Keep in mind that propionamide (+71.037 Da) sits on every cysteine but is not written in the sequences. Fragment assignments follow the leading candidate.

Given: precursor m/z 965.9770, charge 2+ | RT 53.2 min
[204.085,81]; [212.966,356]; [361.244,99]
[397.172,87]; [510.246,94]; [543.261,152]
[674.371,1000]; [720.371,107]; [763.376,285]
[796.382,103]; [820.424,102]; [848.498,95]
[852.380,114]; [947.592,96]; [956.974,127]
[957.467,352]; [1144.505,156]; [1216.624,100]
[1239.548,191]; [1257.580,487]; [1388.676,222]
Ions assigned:
ion	m/z
y3 +TIK	361.24
y6 +PTD	674.37
y11	1216.62
y13 +GD	1388.68
y14++ +H	763.38
b4	543.26
b10	1144.51
b11 +I	1257.58
b11-H2O	1239.55
precursor-H2O++	956.97
precursor-NH3++	957.47
Leading candidate: EYLHGDNSDIIPTDTIK [probable, 90%]
Mods: none
Molecular formula: C84H131N21O31
Mass error: +3.9 ppm
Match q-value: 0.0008
Source protein: Uricase (UOX, Q3MHG7)
Position in protein: 56-72
Precursor neutral mass: 1929.939 Da
Order taken from the database: E1-L3, G5-D6, N7-I10, P12-D14, T15-K17

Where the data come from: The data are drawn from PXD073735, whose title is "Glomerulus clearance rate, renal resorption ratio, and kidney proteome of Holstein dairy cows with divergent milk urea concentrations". Material from Bos taurus was analysed. Recorded for this sample: strain: German Holstein; material: kidney cortex and medulla; medium: total mixed ration, 15% crude protein. The digest was prepared with trypsin. The instrument was Q Exactive HF.